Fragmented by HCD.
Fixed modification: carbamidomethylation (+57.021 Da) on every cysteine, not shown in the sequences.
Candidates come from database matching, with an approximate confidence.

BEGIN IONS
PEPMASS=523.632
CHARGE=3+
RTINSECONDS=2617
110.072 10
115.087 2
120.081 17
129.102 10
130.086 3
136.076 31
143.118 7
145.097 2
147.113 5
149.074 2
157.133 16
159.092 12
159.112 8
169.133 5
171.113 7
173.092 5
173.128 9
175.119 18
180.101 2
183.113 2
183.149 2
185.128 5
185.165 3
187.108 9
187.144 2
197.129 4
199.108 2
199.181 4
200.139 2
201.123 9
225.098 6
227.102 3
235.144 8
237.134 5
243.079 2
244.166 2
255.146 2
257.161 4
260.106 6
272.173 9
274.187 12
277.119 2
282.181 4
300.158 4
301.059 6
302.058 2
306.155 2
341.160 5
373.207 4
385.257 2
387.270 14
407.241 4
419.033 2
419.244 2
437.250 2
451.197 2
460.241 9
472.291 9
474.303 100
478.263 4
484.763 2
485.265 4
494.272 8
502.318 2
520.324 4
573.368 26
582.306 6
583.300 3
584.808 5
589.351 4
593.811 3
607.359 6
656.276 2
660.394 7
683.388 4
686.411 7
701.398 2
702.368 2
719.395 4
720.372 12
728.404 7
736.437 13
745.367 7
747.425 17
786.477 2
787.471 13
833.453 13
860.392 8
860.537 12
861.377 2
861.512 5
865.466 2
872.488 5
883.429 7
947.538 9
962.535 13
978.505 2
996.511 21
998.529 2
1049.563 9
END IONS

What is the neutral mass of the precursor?
1567.874 Da = 3 × (m/z − 1.00728).

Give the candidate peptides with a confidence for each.
#1 LGLVHSPEYVSLVR - 99%

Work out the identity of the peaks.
[(175.119, "y1+"), (274.187, "y2+"), (387.270, "y3+"), (474.303, "y4+"), (573.368, "y5+"), (736.437, "y6+"), (865.466, "y7+"), (962.535, "y8+"), (1049.563, "y9+"), (593.811, "y10++"), (728.404, "y13++"), (171.113, "b2+"), (520.324, "b5+"), (607.359, "b6+"), (833.453, "b8+"), (996.511, "b9+"), (257.161, "y2-NH3+"), (719.395, "y6-NH3+"), (584.808, "y10-H2O++"), (502.318, "b5-H2O+"), (589.351, "b6-H2O+"), (686.411, "b7-H2O+"), (978.505, "b9-H2O+"), (143.118, "a2+"), (159.112, "internal-VS-CO"), (173.128, "internal-SL-CO"), (183.113, "internal-SL-H2O"), (187.108, "internal-VS"), (199.108, "internal-PE-CO"), (201.123, "internal-SL"), (225.098, "internal-HS"), (227.102, "internal-PE"), (237.134, "internal-VH"), (407.241, "internal-GLVH"), (437.250, "internal-LVHS"), (451.197, "internal-HSPE"), (110.072, "imm(H)"), (136.076, "imm(Y)")]